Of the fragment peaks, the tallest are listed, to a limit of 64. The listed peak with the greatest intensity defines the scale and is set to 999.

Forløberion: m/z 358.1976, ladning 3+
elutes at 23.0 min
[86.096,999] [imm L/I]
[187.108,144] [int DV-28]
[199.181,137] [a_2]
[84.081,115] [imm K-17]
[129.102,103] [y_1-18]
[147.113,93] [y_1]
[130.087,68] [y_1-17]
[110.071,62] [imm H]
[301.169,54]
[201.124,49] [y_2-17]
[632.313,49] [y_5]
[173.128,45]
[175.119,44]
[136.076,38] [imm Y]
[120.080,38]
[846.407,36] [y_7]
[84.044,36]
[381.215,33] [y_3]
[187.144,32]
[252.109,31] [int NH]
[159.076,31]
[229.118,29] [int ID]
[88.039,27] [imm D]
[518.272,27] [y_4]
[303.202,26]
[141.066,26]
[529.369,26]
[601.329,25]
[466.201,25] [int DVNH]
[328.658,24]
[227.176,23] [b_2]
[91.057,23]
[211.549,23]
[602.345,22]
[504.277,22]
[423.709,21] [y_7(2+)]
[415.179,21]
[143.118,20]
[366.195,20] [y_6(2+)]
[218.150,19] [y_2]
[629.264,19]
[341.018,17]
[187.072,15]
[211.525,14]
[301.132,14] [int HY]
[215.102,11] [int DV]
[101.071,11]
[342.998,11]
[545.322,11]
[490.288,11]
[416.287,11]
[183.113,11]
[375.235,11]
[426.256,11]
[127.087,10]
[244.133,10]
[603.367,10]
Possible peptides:
- LIDVNHYAK: 99%
PTMs: none | Calculated mass: 1071.5713 Da | Matched intensity: 75% | Backbone bonds with an ion: 7 of 8 | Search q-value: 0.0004 | Source protein: Spectrin alpha chain, non-erythrocytic 1 (SPTAN1, Q13813) | Position in protein: 638-646 | Neutral mass: 1071.571 Da

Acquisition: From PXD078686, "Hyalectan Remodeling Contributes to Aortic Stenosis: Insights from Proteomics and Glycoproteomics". The sample was sourced from Homo sapiens. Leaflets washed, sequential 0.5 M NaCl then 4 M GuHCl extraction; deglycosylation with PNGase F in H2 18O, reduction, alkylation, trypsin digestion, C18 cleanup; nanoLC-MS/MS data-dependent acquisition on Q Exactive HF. Recorded for this sample: material: aortic valve leaflet; extract: 4 M guanidine hydrochloride extract (core matrisome), deglycosylated. Cleaved with trypsin. The peptide ions were fragmented by HCD; the mass spectrometer was Q Exactive HF.